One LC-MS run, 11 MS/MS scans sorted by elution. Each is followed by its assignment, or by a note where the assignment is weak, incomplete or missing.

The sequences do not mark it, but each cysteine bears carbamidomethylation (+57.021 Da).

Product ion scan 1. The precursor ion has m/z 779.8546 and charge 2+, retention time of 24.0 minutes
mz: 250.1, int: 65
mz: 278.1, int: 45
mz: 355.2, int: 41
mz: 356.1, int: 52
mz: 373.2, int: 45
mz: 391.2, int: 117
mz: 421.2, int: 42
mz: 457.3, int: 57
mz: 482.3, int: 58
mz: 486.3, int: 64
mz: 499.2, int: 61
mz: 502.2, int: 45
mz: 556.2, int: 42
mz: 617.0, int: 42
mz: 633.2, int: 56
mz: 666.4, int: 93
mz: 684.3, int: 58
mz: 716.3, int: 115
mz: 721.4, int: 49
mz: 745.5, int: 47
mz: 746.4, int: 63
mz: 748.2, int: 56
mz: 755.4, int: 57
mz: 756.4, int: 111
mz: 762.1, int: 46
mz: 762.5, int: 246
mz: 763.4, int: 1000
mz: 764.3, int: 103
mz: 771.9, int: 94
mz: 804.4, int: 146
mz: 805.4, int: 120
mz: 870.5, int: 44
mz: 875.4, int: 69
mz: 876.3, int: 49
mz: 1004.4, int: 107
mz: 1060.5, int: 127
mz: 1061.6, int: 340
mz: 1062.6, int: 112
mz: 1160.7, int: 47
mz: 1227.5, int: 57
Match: GEAAAVGGAAGGGGGEGEGK
ID confidence: very likely
From protein: Anticodon-binding domain-containing protein (AB1Y20_017115, A0AB34IBK4)
Location: 226-245
Species: Prymnesium parvum
Residues the ladder does not order: G1-V6, G8-A9, G14-K20
Fragment ions: 633.2 = y7 | 804.4 = y10 | 875.4 = y11 | 1060.5 = y14 | 499.2 = b6 | 556.2 = b7 | 684.3 = b9 | 755.4 = b10 | 373.2 = y4-NH3 | 666.4 = b9-H2O | 876.3 = y11 isotope

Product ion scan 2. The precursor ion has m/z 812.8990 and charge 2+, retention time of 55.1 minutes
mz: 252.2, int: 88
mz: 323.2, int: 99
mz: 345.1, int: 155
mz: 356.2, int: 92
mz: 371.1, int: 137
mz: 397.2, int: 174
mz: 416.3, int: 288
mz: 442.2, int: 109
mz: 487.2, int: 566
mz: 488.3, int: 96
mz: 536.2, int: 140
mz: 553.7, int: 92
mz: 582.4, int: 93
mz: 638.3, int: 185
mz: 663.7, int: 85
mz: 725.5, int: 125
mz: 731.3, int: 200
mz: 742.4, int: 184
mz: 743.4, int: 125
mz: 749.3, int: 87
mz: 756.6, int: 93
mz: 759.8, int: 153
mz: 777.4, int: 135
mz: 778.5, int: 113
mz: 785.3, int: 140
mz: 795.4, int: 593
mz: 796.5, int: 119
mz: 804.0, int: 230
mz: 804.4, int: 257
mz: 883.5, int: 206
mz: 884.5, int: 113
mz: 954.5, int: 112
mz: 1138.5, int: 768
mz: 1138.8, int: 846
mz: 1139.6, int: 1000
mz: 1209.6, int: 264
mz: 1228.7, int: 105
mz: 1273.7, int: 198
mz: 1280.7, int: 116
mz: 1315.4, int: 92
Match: AMAAAAP(ox)AAASSGALSYK
ID confidence: near certain
From protein: ATP-grasp domain-containing protein (AB1Y20_020128, A0AB34JWF2)
Location: 647-664
Species: Prymnesium parvum
Residues the ladder does not order: M2-A4, P7-A8, A10-S11, G13-L15, S16-K18
Fragment ions: 397.2 = y3 | 638.3 = y6 | 725.5 = y7 | 883.5 = y9 | 442.2 = y9(2+) | 954.5 = y10 | 1138.8 = y12 | 1209.6 = y13 | 1280.7 = y14 | 777.4 = y17(2+) | 345.1 = b4 | 416.3 = b5 | 487.2 = b6 | 742.4 = b9 | 1228.7 = b15 | 582.4 = b7-H2O | 795.4 = b10-H2O or y8-NH3 | 804.0 = p-H2O(2+) | 488.3 = b6 isotope | 884.5 = y9 isotope

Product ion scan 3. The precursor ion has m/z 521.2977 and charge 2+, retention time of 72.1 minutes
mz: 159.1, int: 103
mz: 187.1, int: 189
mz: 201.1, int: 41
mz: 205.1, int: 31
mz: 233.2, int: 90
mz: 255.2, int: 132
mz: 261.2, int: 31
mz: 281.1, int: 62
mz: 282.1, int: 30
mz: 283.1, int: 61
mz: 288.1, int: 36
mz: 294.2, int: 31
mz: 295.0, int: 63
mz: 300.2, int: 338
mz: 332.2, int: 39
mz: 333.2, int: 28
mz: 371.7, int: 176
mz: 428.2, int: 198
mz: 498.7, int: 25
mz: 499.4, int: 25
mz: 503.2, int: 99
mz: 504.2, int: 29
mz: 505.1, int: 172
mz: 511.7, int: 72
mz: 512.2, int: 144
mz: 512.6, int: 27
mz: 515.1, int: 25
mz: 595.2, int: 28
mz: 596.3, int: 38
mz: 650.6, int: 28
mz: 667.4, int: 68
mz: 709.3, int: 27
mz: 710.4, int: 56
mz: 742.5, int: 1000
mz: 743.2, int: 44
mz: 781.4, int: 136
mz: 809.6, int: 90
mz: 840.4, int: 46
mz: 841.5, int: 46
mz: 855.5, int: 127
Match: SVIPVEELR
ID confidence: very likely
From protein: PH domain-containing protein (AB1Y20_004597, A0AB34IWN7)
Location: 193-201
Species: Prymnesium parvum
Residues the ladder does not order: S1-V2, P4-E7, L8-R9
Fragment ions: 288.1 = y2 | 742.5 = y6 | 371.7 = y6(2+) | 855.5 = y7 | 428.2 = y7(2+) | 187.1 = b2 | 300.2 = b3 | 159.1 = a2 | 512.2 = p-H2O(2+)

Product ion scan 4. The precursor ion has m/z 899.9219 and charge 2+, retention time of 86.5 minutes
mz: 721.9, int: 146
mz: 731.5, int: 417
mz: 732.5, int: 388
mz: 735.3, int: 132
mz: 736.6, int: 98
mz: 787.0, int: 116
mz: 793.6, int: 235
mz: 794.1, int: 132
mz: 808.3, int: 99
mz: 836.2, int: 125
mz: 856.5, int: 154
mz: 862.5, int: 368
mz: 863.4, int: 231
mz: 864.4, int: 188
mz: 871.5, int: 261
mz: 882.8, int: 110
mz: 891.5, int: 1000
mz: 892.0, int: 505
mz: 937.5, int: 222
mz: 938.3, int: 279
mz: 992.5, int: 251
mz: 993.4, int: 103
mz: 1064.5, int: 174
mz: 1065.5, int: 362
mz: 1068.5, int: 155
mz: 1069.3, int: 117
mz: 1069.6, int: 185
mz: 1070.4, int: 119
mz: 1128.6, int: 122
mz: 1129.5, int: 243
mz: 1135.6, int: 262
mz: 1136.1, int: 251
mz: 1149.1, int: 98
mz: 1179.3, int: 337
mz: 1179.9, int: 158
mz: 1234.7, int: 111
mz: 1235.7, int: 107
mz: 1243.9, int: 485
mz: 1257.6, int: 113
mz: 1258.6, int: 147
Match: ELDLAEHEMPGLMSAR
ID confidence: likely
Alternatives: ELDLAEHEMPGLM(ox)AAR (long shot)
Another sequence also explains some of the peaks.
Fragment ions (first sequence): 731.5 = y7 | 862.5 = y8 | 1128.6 = y10 | 1257.6 = y11 | 808.3 = b7 | 937.5 = b8 | 1068.5 = b9 | 863.4 = y8 isotope

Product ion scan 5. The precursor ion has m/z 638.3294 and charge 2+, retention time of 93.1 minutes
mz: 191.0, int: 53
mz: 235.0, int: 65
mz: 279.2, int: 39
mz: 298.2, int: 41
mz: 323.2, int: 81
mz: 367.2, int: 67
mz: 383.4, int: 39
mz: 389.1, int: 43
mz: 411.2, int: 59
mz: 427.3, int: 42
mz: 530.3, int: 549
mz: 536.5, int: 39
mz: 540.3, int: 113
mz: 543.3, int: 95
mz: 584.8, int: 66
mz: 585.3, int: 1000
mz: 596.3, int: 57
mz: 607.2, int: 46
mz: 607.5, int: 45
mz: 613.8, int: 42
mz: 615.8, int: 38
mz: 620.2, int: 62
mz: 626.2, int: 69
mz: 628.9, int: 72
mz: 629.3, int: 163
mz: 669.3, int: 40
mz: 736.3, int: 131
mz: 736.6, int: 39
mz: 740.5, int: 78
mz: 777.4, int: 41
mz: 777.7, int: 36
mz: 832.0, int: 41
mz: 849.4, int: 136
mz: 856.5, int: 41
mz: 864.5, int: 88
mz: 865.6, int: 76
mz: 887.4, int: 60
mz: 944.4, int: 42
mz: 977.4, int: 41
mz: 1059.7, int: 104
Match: TDPLLEAFGNAK
ID confidence: near certain
From protein: Uncharacterized protein (AB1Y20_020754, A0AB34JY42)
Location: 203-214
Species: Prymnesium parvum
Residues the ladder does not order: T1-D2, P3-L4, G9-K12
Fragment ions: 389.1 = y4 | 607.2 = y6 | 736.3 = y7 | 849.4 = y8 | 1059.7 = y10 | 530.3 = y10(2+) | 427.3 = b4 | 540.3 = b5 | 669.3 = b6 | 740.5 = b7 | 887.4 = b8 | 629.3 = p-H2O(2+)

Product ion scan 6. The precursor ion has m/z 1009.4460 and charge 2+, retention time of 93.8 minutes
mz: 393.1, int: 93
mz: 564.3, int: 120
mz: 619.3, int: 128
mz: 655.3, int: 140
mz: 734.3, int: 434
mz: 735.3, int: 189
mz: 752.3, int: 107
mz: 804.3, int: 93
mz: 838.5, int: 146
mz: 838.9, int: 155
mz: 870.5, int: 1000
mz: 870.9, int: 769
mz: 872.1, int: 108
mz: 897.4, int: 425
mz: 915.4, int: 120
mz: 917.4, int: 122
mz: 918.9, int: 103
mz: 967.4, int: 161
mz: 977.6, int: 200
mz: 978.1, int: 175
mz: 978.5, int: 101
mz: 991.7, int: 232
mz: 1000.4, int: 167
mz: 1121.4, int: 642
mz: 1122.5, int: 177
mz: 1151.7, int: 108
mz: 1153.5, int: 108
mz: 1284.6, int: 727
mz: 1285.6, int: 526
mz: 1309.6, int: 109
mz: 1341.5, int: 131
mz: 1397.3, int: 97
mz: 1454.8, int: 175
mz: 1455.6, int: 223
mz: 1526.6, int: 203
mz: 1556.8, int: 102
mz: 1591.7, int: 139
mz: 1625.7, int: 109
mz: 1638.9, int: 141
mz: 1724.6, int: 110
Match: YDPSTGIYGM(ox)DFYVVM(ox)K
ID confidence: near certain
From protein: 50S ribosomal protein L5, chloroplastic (AB1Y20_003633, A0AB34J736)
Location: 147-163
Species: Prymnesium parvum
Residues the ladder does not order: Y1-D2, P3-T5, G6-I7, G9-M10, D11-F12, M16-K17
Fragment ions: 393.1 = y3 | 655.3 = y5 | 917.4 = y7 | 1121.4 = y9 | 1284.6 = y10 | 1454.8 = y12 | 870.5 = y15(2+) | 564.3 = b5 | 734.3 = b7 | 897.4 = b8 | 1526.6 = b13 | 1625.7 = b14 | 1724.6 = b15 | 918.9 = y16-H2O(2+) | 1000.4 = p-H2O(2+) | 735.3 = b7 isotope | 1122.5 = y9 isotope | 1285.6 = y10 isotope

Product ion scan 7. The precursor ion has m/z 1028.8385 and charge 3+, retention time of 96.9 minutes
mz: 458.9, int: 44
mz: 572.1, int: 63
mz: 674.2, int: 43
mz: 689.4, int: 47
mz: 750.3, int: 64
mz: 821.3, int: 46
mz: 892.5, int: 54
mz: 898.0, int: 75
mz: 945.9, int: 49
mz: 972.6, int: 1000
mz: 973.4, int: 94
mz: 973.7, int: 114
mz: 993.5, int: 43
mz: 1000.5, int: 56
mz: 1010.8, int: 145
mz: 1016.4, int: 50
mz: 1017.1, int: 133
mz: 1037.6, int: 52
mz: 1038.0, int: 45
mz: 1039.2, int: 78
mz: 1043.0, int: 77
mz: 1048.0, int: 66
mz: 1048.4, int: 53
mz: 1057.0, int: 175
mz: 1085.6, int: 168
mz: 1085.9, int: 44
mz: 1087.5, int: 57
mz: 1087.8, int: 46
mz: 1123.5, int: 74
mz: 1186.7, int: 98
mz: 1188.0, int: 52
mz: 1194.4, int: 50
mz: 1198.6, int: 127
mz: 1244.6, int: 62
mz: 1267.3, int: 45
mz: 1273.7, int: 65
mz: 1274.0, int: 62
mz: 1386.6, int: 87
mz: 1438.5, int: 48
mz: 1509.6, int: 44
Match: EM(ox)EAIVPEHCIIASNTSTLPIGEIASASK
ID confidence: very likely
From protein: enoyl-CoA hydratase (AB1Y20_000089, A0AB34K5D5)
Location: 438-466
Species: Prymnesium parvum
Residues the ladder does not order: E1-V6, P7-H9, C10-I12, S14-T16, P20-K29
Fragment ions: 972.6 = y10 | 1085.6 = y11 | 1186.7 = y12 | 1273.7 = y13 | 1017.1 = y20(2+) | 1198.6 = y23(2+) | 689.4 = b6 | 1438.5 = b12 | 1509.6 = b13 | 1000.5 = b18(2+) | 1057.0 = b19(2+) | 1194.4 = b10-H2O | 1048.0 = b19-H2O(2+)

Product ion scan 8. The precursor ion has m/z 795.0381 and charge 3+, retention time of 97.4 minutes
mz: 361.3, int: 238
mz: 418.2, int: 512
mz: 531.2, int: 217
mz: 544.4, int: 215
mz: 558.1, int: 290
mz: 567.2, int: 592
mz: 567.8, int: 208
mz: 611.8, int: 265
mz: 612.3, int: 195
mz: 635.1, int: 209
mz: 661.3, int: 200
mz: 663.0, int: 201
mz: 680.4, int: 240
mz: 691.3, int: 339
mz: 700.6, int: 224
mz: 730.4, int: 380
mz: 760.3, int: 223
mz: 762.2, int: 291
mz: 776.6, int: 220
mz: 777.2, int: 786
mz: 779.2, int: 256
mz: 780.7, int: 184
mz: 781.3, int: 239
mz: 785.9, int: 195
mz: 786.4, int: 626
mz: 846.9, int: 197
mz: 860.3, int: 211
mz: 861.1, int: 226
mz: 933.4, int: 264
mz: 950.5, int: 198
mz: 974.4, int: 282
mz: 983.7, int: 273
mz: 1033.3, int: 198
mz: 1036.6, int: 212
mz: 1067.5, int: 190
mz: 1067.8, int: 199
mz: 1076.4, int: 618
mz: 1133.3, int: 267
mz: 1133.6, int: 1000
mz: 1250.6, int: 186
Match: GNEM(ox)AEVLKDFPELTM(ox)EVNGK
ID confidence: very likely
From protein: H(+)-transporting two-sector ATPase (AB1Y20_014614, A0AB34IDL3)
Location: 267-287
Species: Prymnesium parvum
Residues the ladder does not order: G1-A5, E6-L8, K9-F11, E13-K21
Fragment ions: 1036.6 = y9 | 1133.6 = y10 | 567.2 = y10(2+) | 762.2 = y13(2+) | 933.4 = y16(2+) | 860.3 = b8 | 1250.6 = b11 | 786.4 = b14-H2O(2+)

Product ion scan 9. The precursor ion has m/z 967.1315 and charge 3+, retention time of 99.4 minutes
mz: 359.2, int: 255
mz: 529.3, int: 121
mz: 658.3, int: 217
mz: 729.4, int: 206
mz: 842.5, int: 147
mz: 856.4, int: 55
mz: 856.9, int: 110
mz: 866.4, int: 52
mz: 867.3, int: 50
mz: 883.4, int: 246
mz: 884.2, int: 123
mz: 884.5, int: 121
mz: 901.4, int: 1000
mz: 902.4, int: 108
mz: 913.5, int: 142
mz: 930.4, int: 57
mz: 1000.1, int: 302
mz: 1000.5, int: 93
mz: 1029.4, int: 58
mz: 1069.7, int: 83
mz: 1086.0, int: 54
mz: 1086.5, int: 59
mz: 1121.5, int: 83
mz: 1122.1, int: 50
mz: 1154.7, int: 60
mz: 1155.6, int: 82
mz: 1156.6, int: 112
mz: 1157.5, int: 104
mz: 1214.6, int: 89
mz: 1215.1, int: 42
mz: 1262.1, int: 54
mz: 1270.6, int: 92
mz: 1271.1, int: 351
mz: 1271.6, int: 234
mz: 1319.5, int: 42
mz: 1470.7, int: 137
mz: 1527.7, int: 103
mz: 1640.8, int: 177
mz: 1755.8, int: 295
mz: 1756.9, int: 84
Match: ANNEASASGVPGNTSTAATEGVALAEGLDPK
ID confidence: very likely
From protein: SAM domain-containing protein (AB1Y20_010210, A0AB34K6Q6)
Location: 226-256
Species: Prymnesium parvum
Residues the ladder does not order: A1-V10, P11-N13, S15-E20, G21-V22, A25-E26, D29-K31
Fragment ions: 359.2 = y3 | 529.3 = y5 | 729.4 = y7 | 842.5 = y8 | 913.5 = y9 | 1069.7 = y11 | 866.4 = y18(2+) | 1000.1 = y21(2+) | 901.4 = b10 | 1270.6 = b14 | 1029.4 = b23(2+) | 1086.5 = b24(2+) | 1214.6 = b27(2+) | 1271.1 = b28(2+) | 856.9 = y18-H2O(2+) | 883.4 = b10-H2O | 1262.1 = b28-H2O(2+) | 1319.5 = b29-H2O(2+) | 658.3 = y6 or b7 | 1121.5 = b25(2+) or y24(2+) | 902.4 = b10 isotope

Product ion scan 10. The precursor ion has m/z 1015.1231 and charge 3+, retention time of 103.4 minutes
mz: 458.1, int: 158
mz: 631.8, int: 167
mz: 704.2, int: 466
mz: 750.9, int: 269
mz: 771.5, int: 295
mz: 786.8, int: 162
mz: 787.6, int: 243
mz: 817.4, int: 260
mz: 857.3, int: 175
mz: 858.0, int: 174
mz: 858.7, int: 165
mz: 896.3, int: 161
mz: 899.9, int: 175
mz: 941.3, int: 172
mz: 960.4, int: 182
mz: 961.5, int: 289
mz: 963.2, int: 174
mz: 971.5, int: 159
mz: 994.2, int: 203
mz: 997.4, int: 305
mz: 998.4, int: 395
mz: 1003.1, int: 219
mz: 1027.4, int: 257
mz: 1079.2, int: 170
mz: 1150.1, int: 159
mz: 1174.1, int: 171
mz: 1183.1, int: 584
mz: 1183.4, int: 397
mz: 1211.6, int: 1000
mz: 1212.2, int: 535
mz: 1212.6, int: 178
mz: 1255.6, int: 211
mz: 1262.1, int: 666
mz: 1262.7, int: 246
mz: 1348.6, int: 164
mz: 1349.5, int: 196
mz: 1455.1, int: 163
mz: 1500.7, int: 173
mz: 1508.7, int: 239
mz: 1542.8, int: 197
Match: AYNGDTGPNTGGM(ox)GAYSCADHLLPFLTAR
ID confidence: very likely
From protein: ATP-grasp domain-containing protein (AB1Y20_020128, A0AB34JWF2)
Location: 228-256
Species: Prymnesium parvum
Residues the ladder does not order: A1-N3, G4-D5, P8-T10, G12-Y16, S17-L22, P24-L26, T27-R29
Fragment ions: 704.2 = y6 | 817.4 = y7 | 1500.7 = y13 | 998.4 = y18(2+) | 1027.4 = y19(2+) | 1183.1 = y22(2+) | 1211.6 = y23(2+) | 1262.1 = y24(2+) | 1348.6 = y26(2+) | 1349.5 = b26(2+) | 1174.1 = y22-H2O(2+) | 750.9 = y13(2+) or y21-H2O(3+) | 896.3 = y16(2+) or b18(2+)

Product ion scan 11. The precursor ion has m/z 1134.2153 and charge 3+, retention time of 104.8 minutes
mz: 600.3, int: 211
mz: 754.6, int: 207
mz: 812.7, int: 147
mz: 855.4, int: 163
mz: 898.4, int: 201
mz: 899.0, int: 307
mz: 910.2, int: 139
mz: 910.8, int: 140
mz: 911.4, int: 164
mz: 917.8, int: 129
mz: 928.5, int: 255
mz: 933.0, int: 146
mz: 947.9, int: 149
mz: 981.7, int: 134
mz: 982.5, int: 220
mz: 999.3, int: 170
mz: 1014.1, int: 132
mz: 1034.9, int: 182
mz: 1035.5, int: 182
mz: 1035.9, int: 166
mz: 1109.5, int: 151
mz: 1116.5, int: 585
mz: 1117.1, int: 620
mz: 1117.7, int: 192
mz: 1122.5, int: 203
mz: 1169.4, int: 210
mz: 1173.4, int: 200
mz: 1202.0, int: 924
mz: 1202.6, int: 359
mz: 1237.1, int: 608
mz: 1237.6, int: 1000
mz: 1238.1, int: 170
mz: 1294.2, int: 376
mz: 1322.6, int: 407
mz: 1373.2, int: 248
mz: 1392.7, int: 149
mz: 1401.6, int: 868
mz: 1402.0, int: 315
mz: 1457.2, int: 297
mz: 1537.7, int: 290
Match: VDEQQGTGIAGLYCLGDASSSGHELTPVAIAAGR
ID confidence: very likely
From protein: Glutathione reductase (AB1Y20_003458, A0AB34JD24)
Location: 329-362
Species: Prymnesium parvum
Residues the ladder does not order: V1-Q5, G6-T7, G8-I9, C14-L15, G16-D17, A18-L25, P27-R34
Fragment ions: 754.6 = y8 | 855.4 = y9 | 812.7 = y17(2+) | 898.4 = y19(2+) | 1034.9 = y21(2+) | 1116.5 = y22(2+) | 1173.4 = y23(2+) | 1202.0 = y24(2+) | 1237.6 = y25(2+) | 1322.6 = y27(2+) | 1401.6 = y29(2+) | 600.3 = b5 | 928.5 = b9 | 999.3 = b10 | 911.4 = b9-NH3 | 982.5 = b10-NH3

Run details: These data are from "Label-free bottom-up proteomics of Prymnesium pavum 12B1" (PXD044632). Sample: Prymnesium parvum. Recorded for this sample: strain: 12B1; material: lyophilized cell pellet; extract: tryptic peptides (urea/SDS lysate). The protease here was trypsin. Data were collected with CID fragmentation on Orbitrap Fusion. Fragments were measured at unit resolution, so match them within 0.5 m/z.